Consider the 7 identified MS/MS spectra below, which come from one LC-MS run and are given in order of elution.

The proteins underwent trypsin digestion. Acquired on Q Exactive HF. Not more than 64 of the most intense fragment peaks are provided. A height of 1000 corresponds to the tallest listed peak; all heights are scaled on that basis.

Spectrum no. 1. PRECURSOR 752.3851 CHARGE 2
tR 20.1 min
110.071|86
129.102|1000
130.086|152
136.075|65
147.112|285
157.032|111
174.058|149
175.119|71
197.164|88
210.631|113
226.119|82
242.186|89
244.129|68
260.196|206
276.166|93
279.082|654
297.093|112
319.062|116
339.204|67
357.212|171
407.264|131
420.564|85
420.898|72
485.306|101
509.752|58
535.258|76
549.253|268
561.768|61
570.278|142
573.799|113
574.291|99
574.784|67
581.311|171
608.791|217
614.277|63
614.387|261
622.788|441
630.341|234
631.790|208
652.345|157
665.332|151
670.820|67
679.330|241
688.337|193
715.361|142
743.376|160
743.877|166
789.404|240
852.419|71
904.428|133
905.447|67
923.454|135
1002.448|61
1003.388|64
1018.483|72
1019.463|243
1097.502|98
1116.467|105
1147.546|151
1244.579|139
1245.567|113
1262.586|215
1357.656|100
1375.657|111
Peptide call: KLDKDDHAC[+71.0371]FIK
P(correct): 0.90
Neutral mass: 1502.756 Da
Annotated peaks: y1 (147.112); y2 (260.196); y3 (407.264); y4 (581.311); y5 (652.345); y6 (789.404); y7 (904.428); y8 (1019.463); y9 (1147.546); y10 (1262.586); y10^2 (631.790); y11 (1375.657); y11^2 (688.337); b2 (242.186); b3 (357.212); b4 (485.306); b6 (715.361); b7 (852.419); b8 (923.454); b9 (1097.502); b9^2 (549.253); b10 (1244.579); b10^2 (622.788); b11 (1357.656); b11^2 (679.330); y1-H2O (129.102); y1-NH3 (130.086); y10-NH3 (1245.567); b3-H2O (339.204); b8-H2O (905.447); b10-NH3^2 (614.277); b11-NH3^2 (670.820); parent-H2O^2 (743.376); parent-NH3^2 (743.877); internal DK (244.129); immonium H (110.071)

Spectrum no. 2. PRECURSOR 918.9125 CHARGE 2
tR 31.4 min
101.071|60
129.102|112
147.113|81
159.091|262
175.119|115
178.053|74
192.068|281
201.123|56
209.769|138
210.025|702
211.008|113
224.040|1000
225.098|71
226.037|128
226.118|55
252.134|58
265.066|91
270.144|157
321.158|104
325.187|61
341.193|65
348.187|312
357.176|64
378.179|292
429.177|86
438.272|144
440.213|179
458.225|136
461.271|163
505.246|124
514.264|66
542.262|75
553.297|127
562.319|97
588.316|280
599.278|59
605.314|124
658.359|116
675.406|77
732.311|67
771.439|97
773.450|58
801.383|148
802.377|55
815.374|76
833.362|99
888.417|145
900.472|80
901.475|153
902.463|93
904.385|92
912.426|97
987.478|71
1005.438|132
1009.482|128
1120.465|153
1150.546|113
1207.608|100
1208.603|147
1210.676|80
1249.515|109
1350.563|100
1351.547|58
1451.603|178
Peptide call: AEWNGEYVSPYAEHGK
P(correct): 0.90
Elemental formula: C83H113N21O27; Neutral mass: 1835.810 Da
Annotated peaks: y1 (147.113); y3 (341.193); y7 (801.383); y8 (888.417); y9 (987.478); y10 (1150.546); y1-H2O (129.102); b12-NH3 (1350.563); immonium W (159.091)

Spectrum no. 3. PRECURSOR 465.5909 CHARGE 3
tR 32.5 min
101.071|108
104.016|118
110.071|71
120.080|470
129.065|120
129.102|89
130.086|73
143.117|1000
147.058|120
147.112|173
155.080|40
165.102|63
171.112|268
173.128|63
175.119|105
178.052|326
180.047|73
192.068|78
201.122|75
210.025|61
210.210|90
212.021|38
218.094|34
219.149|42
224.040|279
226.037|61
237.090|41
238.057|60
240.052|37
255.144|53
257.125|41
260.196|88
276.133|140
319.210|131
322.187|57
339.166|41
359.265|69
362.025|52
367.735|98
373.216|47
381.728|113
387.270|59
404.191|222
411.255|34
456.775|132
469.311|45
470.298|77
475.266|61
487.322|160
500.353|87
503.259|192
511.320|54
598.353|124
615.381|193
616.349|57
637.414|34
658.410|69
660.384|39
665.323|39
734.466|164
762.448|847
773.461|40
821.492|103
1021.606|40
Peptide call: AGAC[+71.0371]SLSPHIVLR
P(correct): 0.90
Neutral mass: 1393.751 Da
Annotated peaks: y1 (175.119); y3 (387.270); y4 (500.353); y5 (637.414); y5^2 (319.210); y6 (734.466); y6^2 (367.735); y7 (821.492); y7^2 (411.255); y9 (1021.606); b2 (129.065); a2 (101.071); immonium H (110.071)

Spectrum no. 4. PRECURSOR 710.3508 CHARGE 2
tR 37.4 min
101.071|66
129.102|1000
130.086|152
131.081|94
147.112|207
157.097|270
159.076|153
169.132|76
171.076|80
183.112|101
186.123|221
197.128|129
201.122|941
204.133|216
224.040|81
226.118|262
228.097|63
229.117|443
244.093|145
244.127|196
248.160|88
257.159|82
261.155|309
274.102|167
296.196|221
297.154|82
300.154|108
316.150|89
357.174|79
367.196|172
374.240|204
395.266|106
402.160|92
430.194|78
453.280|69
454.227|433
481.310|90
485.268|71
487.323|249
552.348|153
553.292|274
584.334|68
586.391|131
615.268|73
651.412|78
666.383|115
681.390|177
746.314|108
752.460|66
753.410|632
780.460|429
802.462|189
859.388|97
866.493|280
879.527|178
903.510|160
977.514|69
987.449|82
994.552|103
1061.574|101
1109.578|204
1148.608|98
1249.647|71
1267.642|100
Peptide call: DRIDDMLQNATK
P(correct): 0.90
Elemental formula: C57H98N18O22S; Neutral mass: 1418.687 Da
Annotated peaks: y1 (147.112); y2 (248.160); b5 (615.268); b6 (746.314); b7 (859.388); b7^2 (430.194); b8 (987.449); y1-H2O (129.102); y1-NH3 (130.086); immonium Q (101.071)
Further peaks fit a co-eluting peptide: DLAGKPVVVTSGTTSEVLLNK, charge 3, m/z 710.07; its peaks: b2 (229.117); y2 (261.155); b3 (300.154); b4 (357.174); b5 (485.268); y4 (487.323); y5 (586.391); b7 (681.390); b8 (780.460); y7 (802.462); b9 (879.527); y8 (903.510); y10 (1061.574); y11 (1148.608); y12 (1249.647)

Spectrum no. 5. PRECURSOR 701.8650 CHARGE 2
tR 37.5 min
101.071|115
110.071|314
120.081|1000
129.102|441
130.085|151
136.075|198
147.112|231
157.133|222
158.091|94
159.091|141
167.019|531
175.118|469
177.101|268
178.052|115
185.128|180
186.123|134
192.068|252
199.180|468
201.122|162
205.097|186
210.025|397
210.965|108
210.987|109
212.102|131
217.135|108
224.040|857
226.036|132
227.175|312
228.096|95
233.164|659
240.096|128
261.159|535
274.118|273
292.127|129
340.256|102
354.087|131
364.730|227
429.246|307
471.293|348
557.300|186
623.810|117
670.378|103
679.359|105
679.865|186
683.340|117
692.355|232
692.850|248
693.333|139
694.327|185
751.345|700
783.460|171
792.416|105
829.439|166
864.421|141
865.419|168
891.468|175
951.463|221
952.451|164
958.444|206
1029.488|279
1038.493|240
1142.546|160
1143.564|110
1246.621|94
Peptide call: FLIADEENPNLK
P(correct): 0.90
Elemental formula: C63H99N15O21; Neutral mass: 1401.715 Da
Annotated peaks: y1 (147.112); y4 (471.293); y8 (958.444); b2 (261.159); b9 (1029.488); y1-H2O (129.102); y1-NH3 (130.085); a2 (233.164); parent-H2O^2 (692.850); immonium F (120.081)

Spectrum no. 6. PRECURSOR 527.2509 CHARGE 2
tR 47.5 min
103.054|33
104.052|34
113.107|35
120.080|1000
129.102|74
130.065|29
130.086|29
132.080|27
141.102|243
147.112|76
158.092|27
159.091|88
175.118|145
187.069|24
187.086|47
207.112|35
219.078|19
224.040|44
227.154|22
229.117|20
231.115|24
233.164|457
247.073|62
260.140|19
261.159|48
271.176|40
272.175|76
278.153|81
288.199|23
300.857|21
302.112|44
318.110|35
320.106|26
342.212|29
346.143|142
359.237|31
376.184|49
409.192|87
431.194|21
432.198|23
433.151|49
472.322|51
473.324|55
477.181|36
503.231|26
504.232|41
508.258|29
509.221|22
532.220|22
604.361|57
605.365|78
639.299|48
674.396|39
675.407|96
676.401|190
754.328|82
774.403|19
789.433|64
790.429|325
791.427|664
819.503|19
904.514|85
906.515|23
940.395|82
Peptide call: IWDMVMMK
P(correct): 0.90
Elemental formula: C47H76N10O11S3; Neutral mass: 1052.487 Da
Annotated peaks: y1 (147.112); y2 (278.153); y3 (409.192); y4 (508.258); y5 (639.299); y6 (754.328); y7 (940.395); y1-H2O (129.102); y1-NH3 (130.086); y2-H2O (260.140); a2 (272.175); immonium M (104.052); immonium W (159.091)

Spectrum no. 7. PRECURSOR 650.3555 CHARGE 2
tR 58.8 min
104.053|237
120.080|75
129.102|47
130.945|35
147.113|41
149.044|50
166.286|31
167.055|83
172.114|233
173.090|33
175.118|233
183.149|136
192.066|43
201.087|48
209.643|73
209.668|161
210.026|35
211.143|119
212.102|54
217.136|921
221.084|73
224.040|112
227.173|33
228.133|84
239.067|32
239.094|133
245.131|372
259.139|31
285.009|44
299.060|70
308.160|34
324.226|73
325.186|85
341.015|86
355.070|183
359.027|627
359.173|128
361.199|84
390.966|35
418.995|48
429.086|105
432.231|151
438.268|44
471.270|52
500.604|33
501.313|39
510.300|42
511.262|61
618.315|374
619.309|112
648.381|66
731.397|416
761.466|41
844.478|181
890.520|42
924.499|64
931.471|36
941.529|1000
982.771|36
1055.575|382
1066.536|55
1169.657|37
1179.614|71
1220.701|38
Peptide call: MLNPLLWAWR
P(correct): 0.99
Elemental formula: C63H94N16O12S; Neutral mass: 1298.696 Da
Annotated peaks: y1 (175.118); y2 (361.199); y3 (432.231); y4 (618.315); y5 (731.397); y6 (844.478); y7 (941.529); y7^2 (471.270); y8 (1055.575); b2 (245.131); b3 (359.173); y7-NH3 (924.499); a2 (217.136); internal PL-CO (183.149); internal PL (211.143); internal NP (212.102); internal LL (227.173); internal LN (228.133); internal PLL (324.226); internal LNP (325.186); internal LNPL (438.268); immonium M (104.053)